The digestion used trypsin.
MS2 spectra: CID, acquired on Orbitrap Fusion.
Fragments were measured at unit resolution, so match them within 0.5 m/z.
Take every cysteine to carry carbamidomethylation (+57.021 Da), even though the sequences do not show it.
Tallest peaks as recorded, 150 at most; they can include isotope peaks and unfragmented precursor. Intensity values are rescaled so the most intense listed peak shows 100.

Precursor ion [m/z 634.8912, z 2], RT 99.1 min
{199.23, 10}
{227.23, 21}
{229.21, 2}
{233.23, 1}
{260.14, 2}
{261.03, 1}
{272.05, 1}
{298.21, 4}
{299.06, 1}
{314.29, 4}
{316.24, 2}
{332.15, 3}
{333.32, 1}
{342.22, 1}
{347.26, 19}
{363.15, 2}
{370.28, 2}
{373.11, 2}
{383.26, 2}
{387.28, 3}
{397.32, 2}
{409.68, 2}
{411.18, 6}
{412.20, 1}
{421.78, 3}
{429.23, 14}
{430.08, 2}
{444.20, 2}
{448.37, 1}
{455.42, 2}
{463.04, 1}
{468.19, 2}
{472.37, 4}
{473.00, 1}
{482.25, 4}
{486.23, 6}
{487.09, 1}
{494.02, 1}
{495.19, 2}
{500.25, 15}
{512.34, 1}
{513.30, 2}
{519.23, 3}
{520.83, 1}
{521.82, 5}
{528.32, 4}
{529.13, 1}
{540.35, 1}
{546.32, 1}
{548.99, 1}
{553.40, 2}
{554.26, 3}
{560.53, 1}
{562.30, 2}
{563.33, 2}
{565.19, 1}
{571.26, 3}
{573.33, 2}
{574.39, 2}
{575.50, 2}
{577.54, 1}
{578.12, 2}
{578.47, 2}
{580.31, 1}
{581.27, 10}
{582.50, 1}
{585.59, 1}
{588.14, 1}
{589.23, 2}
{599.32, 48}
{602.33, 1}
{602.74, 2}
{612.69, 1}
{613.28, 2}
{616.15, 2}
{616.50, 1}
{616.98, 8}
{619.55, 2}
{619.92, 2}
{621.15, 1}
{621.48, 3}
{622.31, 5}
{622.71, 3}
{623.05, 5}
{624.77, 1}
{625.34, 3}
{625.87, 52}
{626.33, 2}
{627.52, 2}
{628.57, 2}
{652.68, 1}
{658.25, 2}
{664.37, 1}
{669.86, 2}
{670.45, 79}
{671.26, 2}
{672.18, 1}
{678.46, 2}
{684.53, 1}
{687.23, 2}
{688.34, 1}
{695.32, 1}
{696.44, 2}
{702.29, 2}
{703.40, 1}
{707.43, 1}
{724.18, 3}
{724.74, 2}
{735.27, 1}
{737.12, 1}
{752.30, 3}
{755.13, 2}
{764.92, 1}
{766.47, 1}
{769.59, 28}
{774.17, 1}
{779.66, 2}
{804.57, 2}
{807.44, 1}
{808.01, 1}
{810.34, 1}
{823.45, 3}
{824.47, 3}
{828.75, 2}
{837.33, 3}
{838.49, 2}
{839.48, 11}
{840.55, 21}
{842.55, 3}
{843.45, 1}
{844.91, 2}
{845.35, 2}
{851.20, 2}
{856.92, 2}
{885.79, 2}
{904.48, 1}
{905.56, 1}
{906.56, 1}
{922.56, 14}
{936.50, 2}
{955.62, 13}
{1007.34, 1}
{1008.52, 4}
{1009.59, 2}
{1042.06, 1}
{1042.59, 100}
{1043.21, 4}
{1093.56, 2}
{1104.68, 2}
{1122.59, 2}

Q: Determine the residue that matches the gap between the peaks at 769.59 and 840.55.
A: Gap of 70.96 observed, consistent with residue mass 71.04 for alanine (A).

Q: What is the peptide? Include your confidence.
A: LLSDAVPLISIK
Confidence in the match: firm, 99%

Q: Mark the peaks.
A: y10+ (1042.59), y6+ (670.45), precursor-H2O++ (625.87), b6+ (599.32), y7+ (769.59), b2+ (227.23), y8+ (840.55), y3+ (347.26), b5+ (500.25), b9+ (922.56), b4+ (429.23), y9+ (955.62), a2+ (199.23), b6-H2O+ (581.27), b4-H2O+ (411.18), y10++ (521.82), b5-H2O+ (482.25), a5+ (472.37), b3+ (314.29), y8-NH3+ (823.45), y2+ (260.14), b7+ (696.44), b4+ isotope (430.08), y5+ (573.33), y6+ isotope (671.26), b4-H2O+ isotope (412.20)

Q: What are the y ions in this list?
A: y2, y3, y5, y6, y7, y8, y9 and y10.